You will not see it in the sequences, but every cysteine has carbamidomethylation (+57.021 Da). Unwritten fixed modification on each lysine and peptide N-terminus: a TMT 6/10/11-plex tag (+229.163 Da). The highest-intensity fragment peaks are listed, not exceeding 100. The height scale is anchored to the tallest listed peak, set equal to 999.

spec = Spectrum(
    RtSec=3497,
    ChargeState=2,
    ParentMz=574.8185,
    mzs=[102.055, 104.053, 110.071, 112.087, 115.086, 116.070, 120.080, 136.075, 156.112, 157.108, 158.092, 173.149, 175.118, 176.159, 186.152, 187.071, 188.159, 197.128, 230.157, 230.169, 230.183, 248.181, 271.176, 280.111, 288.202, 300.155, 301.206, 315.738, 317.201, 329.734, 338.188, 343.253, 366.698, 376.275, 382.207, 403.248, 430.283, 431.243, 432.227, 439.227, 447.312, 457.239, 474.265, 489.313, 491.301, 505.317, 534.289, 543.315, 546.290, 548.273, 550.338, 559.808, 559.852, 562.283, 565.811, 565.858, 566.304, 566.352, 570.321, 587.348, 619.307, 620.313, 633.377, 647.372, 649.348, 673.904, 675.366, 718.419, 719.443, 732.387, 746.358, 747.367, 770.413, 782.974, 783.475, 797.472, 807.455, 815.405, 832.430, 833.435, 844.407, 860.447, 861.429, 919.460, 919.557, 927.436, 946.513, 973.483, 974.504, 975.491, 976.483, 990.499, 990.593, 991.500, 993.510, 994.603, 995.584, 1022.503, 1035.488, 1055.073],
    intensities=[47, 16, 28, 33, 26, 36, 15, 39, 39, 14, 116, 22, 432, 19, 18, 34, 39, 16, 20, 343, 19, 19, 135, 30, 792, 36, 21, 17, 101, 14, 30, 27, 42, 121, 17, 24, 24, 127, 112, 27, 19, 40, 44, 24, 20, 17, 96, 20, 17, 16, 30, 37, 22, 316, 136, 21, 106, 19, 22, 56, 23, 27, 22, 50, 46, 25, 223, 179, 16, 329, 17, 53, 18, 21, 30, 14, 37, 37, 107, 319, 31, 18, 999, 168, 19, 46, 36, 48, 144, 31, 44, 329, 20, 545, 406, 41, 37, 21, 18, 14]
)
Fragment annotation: y1 +R 175.118, y2 +L 288.202, y4 +GE 474.265, y5 +L 587.348, y7 +NM 832.430, b1 +S 317.201, b2 +N 431.243, b3 +M 562.283, b4 +L 675.366, b5 +G 732.387, b6 +E 861.429, b7 +L 974.504, y1-18 157.108, y1-17 158.092, y2-17 271.176, y4-17 457.239, y5-17 570.321, y7-17 815.405, b6-17 844.407, a2 403.248, a3 534.289, a4 647.372, a6 833.435, a7 946.513, parent-18(2+) 565.811, parent-17(2+) 566.304, GE internal 187.071, LGE internal 300.155, immonium E 102.055, immonium M 104.053, immonium R-17 112.087, whole tag 230.169
Top hit: SNMLGELR 99%
Modifications: only the fixed ones; Formula: C45[13C]4H86N13[15N]O15S; Theoretical neutral mass: 1147.6222 Da; Precursor error: +0.2 ppm; Explained intensity: 61%; Cleavages seen: 7 of 7; From protein: Vacuolar protein sorting-associated protein 35 (VPS35, A0ABI7W6R7); Protein's organism: Felis catus

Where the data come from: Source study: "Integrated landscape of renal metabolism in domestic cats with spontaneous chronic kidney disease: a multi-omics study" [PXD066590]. The biological source of the sample is Felis catus. Recorded for this sample: material: kidney cortex. Protease used: trypsin. Acquisition instrument: Orbitrap Fusion Lumos.